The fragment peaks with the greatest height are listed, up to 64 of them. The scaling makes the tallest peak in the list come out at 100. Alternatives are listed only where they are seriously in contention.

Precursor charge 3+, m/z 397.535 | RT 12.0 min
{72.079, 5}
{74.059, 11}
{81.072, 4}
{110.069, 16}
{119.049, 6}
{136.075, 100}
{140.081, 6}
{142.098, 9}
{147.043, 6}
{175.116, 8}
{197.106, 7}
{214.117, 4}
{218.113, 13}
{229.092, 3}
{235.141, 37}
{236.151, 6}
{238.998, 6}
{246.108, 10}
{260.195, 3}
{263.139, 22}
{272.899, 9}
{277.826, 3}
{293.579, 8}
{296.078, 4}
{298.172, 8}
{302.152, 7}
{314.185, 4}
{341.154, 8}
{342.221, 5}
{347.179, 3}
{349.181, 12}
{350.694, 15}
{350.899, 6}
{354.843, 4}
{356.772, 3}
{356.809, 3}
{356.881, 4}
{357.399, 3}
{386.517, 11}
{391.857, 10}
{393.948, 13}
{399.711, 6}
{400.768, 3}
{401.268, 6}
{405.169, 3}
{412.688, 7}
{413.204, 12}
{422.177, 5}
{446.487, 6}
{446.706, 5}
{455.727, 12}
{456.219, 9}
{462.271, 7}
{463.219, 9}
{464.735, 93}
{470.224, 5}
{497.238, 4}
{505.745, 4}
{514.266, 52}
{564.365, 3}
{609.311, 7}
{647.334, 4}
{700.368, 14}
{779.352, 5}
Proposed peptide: YVNNTHLSSR
Probability correct: 0.98
Modifications: none
Chemical formula: C50H79N17O17
Monoisotopic mass: 1189.5840 Da
Bonds covered: 6 of 9
Annotated peaks: {"72.079": "V immonium", "74.059": "T immonium", "110.069": "H immonium", "136.075": "Y immonium", "175.116": "y1", "214.117": "internal VN", "229.092": "internal NN", "235.141": "a2", "263.139": "b2", "349.181": "y3", "350.694": "y6^2+", "391.857": "precursor-NH3^3+", "413.204": "b7-NH3^2+", "455.727": "y8-H2O^2+", "456.219": "b8-H2O^2+", "462.271": "y4", "464.735": "y8^2+", "505.745": "y9-NH3^2+", "514.266": "y9^2+", "700.368": "y6"}

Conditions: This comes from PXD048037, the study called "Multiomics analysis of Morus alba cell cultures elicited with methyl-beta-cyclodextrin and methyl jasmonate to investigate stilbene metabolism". Organism: Morus alba. Experimental condition: material: suspension culture cells; extract: total protein, phenol extraction, tryptic digest; time: 72 h. Protease for the digest: trypsin. The peptide ions were fragmented by CID; the mass spectrometer was 6550 iFunnel Q-TOF LC/MS.